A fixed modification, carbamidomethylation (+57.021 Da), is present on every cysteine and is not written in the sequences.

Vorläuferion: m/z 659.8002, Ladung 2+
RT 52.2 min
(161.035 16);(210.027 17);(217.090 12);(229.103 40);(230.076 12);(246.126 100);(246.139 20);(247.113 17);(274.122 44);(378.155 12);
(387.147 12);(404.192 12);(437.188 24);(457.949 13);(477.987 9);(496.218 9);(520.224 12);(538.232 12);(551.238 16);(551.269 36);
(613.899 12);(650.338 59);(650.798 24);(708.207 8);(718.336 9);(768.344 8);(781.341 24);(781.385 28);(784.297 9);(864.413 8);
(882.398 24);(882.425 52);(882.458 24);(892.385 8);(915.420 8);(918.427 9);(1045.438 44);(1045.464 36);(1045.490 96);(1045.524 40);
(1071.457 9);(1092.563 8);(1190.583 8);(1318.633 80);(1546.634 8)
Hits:
#1 CLYTMVFNDR	99%
PTMs: only the fixed ones | Formula: C57H87N15O17S2 | Monoisotopic mass: 1317.5846 Da | Intensity explained: 48% | Measured neutral mass: 1317.586 Da | Order not fixed by the main ion series: C1-L2, N8-R10
Explained peaks:
ion	m/z
y3	404.192
y4	551.269
y5	650.338
y6	781.385
y7	882.425
y8	1045.490
b2	274.122
b3	437.188
b4	538.232
b6	768.344
b7	915.420
y7-18	864.413
b4-18	520.224
a2	246.126
prec-18^2+	650.798

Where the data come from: Digestion enzyme: trypsin.